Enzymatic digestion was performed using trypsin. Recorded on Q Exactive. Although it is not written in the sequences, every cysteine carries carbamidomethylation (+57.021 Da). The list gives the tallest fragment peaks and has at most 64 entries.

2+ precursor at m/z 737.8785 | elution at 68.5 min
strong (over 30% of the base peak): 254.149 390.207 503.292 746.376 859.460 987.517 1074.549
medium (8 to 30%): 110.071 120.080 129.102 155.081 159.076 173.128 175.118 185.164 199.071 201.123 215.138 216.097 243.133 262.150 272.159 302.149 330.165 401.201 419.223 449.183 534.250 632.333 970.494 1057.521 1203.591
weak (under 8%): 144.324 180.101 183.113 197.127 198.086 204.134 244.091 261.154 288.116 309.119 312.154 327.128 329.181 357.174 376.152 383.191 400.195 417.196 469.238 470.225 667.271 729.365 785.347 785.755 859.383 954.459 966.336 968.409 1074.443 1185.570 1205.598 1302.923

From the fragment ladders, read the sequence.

The precursor ion (m/z 737.8785, charge 2+) has a neutral mass of 1473.742 Da.

From a start of water plus a proton (19.018), the y ions read from the C-terminal end:
y1 175.118: +156.100 = R
y2 262.150: +87.032 = S
y3 390.207: +128.057 = Q
y4 503.292: +113.085 = L/I
y5 632.333: +129.041 = E
y6 746.376: +114.043 = N
y7 859.460: +113.084 = L/I
y8 987.517: +128.057 = Q
y9 1074.549: +87.032 = S
y10 1203.591: +129.042 = E
From the final y ion to the whole peptide (MH+): 271.16 = a stretch of undetermined residues

b series, read from the N-terminus, starting from a proton (1.007):
b2 159.076: +158.069 = possibly A + S, or G + T (order not shown)
b3 272.159: +113.083 = L/I
b4 401.201: +129.042 = E

Sequence with mass gaps: <158.069>LESQLNELQSR. I and L are not distinguished.

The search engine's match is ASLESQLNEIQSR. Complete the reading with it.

158.069 Da is AS, whose residues add up to 158.069.
Its calculated mass is 1473.742 Da, and the precursor gives 1473.742.

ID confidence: 99%
Ion assignments:
- 159.076: b2+
- 173.128: internal SL-CO
- 175.118: y1+
- 183.113: internal SL-H2O
- 198.086: internal SQ-H2O
- 201.123: internal SL
- 215.138: internal LE-CO
- 216.097: internal SQ
- 243.133: internal LE
- 244.091: internal NE
- 254.149: b3-H2O+
- 262.150: y2+
- 272.159: b3+
- 312.154: internal SLE-H2O
- 329.181: internal SQL
- 330.165: internal SLE
- 357.174: internal LNE
- 383.191: b4-H2O+
- 390.207: y3+
- 401.201: b4+
- 417.196: internal SLES
- 470.225: b5-H2O+
- 503.292: y4+
- 632.333: y5+
- 746.376: y6+
- 859.460: y7+
- 970.494: y8-NH3+
- 987.517: y8+
- 1057.521: y9-NH3+
- 1074.549: y9+
- 1185.570: y10-H2O+
- 1203.591: y10+